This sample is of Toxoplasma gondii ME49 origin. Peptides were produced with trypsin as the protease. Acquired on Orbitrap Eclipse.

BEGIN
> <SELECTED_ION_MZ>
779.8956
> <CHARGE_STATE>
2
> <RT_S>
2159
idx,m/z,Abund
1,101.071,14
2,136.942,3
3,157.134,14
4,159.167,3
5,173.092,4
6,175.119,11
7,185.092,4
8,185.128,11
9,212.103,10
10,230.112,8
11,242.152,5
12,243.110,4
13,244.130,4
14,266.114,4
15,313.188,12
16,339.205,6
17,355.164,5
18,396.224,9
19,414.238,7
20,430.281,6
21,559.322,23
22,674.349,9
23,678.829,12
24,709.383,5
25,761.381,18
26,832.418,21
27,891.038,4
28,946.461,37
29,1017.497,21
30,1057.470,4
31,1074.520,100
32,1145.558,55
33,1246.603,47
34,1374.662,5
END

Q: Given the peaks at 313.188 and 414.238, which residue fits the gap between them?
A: The observed gap, 101.050, agrees with the residue mass of threonine (T), 101.048.

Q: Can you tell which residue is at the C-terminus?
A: R, that is, arginine.

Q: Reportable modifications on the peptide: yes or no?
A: Nope.

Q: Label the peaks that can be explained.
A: Q immonium = 101.071 | a2 = 157.134 | TA internal = 173.092 | y1 = 175.119 | b2 = 185.128 | QT-H2O internal = 212.103 | QT internal = 230.112 | LQ internal = 242.152 | GAN internal = 243.110 | b3 = 313.188 | b4-H2O = 396.224 | b4 = 414.238 | y4 = 430.281 | y5 = 559.322 | y6 = 674.349 | y14-H2O^2 = 678.829 | y7 = 761.381 | y8 = 832.418 | y9 = 946.461 | y10 = 1017.497 | y11 = 1074.520 | y12 = 1145.558 | y13 = 1246.603 | y14 = 1374.662

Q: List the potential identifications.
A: ALQTAGANASDEAALR (confident, 99%)

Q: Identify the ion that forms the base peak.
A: The peak at m/z 1074.520 belongs to y11, i.e. the last 11 residues (GANASDEAALR), charge 1+.

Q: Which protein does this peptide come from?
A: [histone H3]-lysine(4) N-trimethyltransferase (SET1, S8EUR1), residues 2537 to 2552.

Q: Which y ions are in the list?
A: y1, y4, y5, y6, y7, y8, y9, y10, y11, y12, y13 and y14.